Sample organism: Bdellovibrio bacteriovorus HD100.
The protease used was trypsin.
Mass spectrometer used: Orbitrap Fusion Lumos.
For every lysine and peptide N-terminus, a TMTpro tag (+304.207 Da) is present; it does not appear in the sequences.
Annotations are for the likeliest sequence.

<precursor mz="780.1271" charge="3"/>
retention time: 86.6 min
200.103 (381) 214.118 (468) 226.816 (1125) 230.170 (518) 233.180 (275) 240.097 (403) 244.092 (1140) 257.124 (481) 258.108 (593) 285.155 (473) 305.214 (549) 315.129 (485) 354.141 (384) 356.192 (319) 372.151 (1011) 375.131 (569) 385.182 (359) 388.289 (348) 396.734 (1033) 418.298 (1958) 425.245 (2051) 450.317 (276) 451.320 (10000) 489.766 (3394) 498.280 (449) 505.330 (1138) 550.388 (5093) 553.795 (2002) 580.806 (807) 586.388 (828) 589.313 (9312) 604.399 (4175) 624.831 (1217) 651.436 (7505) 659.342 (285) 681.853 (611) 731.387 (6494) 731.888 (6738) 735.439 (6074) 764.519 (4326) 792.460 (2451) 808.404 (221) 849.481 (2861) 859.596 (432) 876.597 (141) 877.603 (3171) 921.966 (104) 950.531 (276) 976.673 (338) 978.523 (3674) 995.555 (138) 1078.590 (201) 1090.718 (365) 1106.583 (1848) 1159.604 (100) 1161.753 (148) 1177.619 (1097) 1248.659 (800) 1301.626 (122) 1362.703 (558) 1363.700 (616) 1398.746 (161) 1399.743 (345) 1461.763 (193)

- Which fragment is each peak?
  internal-QA = 200.103; internal-NV = 214.118; internal-EQ-H2O = 240.097; internal-GGE = 244.092; internal-AAN = 257.124; internal-EQ = 258.108; internal-ANV = 285.155; whole tag = 305.214; internal-GEQ = 315.129; internal-AANV = 356.192; internal-GGEQ = 372.151; internal-MGGE = 375.131; internal-QAAN = 385.182; b1 = 418.298; y1 = 451.320; b2 = 505.330; y2 = 550.388; b3-H2O = 586.388; b3 = 604.399; y3 = 651.436; b4 = 735.439; y4 = 764.519; b5 = 792.460; b6 = 849.481; y5-H2O = 859.596; y5 = 877.603; a7 = 950.531; y6 = 976.673; b7 = 978.523; a8 = 1078.590; y7 = 1090.718; b8 = 1106.583; b9-H2O = 1159.604; y8 = 1161.753; b9 = 1177.619; b10 = 1248.659; b11 = 1362.703; b11 13C = 1363.700; b12 = 1461.763

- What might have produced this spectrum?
  ISVMGGEQAANVLLTVK
Assignment confidence: secure
Other contenders: nothing close

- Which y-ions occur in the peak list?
  y1, y2, y3, y4, y5, y6, y7 and y8.